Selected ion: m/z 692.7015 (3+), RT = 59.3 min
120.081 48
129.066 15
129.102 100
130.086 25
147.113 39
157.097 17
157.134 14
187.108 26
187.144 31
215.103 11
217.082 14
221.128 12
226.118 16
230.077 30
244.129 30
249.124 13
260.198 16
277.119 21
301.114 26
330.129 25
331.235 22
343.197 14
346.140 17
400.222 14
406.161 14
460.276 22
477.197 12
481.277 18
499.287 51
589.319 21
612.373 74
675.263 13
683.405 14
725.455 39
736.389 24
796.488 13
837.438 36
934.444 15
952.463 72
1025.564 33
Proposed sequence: GVDKVIIAGGDVDTFEEAIK - high
Molecular formula: C92H150N22O32
Error: +1.9 ppm
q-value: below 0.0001
Precursor neutral mass: 2075.083 Da
Order not shown by the fragments: G1-V2, D3-K4, G9-D11
Interpreted peaks: 147.113 y1; 260.198 y2; 331.235 y3; 460.276 y4; 589.319 y5; 736.389 y6; 837.438 y7; 952.463 y8; 157.097 b2; 400.222 b4; 499.287 b5; 612.373 b6; 725.455 b7; 796.488 b8; 1025.564 b11; 130.086 y1-NH3; 934.444 y8-H2O; 481.277 b5-H2O; 129.102 a2; 244.129 a3; 129.066 int AG; 187.108 int VD-CO; 215.103 int VD; 217.082 int DT; 221.128 int TF-CO; 230.077 int GGD; 249.124 int TF; 277.119 int FE; 301.114 int AGGD; 330.129 int DVD; 343.197 int VDK; 406.161 int FEE; 477.197 int FEEA; 120.081 imm(F)

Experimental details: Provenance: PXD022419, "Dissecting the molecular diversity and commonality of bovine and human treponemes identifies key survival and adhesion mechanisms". Experimental condition: material: cell pellet. The peptides come from proteins digested with trypsin. The instrument used was Q Exactive.